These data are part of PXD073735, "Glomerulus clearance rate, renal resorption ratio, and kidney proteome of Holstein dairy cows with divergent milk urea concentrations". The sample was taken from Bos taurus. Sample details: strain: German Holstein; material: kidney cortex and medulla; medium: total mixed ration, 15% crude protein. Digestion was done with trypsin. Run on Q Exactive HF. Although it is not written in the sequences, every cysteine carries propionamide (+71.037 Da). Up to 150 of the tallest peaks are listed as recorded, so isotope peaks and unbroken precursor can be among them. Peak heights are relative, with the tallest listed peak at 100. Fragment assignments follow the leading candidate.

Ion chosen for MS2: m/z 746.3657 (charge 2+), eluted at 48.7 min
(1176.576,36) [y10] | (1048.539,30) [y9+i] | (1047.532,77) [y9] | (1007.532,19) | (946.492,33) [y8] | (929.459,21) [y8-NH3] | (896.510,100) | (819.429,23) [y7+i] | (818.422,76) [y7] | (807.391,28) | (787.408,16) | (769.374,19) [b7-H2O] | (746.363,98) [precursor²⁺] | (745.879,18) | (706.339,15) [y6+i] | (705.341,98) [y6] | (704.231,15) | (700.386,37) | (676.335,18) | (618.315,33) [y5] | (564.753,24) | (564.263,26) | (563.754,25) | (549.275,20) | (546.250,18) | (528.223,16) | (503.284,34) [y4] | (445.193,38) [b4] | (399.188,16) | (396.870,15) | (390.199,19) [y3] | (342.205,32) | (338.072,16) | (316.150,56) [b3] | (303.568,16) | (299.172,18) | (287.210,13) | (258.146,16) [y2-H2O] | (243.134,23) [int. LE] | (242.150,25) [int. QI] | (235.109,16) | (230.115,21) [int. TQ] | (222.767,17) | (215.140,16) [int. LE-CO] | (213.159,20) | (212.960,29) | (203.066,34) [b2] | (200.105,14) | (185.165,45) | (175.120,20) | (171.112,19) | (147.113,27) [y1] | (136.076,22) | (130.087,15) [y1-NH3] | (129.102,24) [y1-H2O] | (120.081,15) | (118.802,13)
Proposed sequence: SDLETQISDLNEK
Match probability: 99%
Modified residues: none; Elemental formula: C61H102N16O27; Calculated mass: 1490.7100 Da; Precursor mass error: +4.6 ppm; Backbone bonds with an ion: 10 of 12; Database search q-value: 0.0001; Source protein: Uveal autoantigen with coiled-coil domains and ankyrin repeats protein (UACA, Q8HYY4); Protein's organism: Bos taurus; Stretches of unproven order: S1-D2, N11-E12